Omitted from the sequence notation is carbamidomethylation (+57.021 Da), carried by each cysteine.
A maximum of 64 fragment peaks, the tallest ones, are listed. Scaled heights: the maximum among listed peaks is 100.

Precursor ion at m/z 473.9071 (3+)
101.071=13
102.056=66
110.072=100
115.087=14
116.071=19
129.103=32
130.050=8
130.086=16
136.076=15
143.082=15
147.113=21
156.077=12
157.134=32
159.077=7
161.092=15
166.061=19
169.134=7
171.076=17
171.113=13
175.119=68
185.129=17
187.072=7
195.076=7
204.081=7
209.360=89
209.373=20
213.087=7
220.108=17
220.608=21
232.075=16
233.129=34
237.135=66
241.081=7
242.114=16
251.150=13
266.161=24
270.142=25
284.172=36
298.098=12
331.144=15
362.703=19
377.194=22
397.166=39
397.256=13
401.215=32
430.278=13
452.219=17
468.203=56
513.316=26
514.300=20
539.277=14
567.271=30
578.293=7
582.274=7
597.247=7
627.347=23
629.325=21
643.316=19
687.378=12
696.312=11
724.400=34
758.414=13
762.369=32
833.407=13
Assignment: VHCAVEPTELHK
Confidence: near certain
PTMs: only the fixed ones
Formula: C61H98N18O19S
Share of listed intensity explained: 43%
Bonds covered: 9 of 11
Residues whose order the peaks leave open: V1-H2, T8-E9
Peak labels: y1 147.113, y2 284.172, y3 397.256, y5 627.347, y6 724.400, y6(2+) 362.703, b2 237.135, b3 397.166, b4 468.203, b5 567.271, b6 696.312, y1-H2O 129.103, y1-NH3 130.086, y2-H2O 266.161, a5 539.277, internal CAV 331.144, internal PTELH 578.293, immonium E 102.056, immonium H 110.072

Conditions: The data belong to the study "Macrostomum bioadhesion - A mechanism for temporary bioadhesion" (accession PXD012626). The biological source of the sample is Macrostomum lignano. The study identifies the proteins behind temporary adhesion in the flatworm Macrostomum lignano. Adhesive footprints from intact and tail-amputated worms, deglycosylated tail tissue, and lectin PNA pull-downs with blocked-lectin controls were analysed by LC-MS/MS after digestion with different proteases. Experimental condition: strain: DV1; material: tail tissue; extract: deglycosylated. Cleaved with trypsin. MS2 spectra: HCD, acquired on Q Exactive.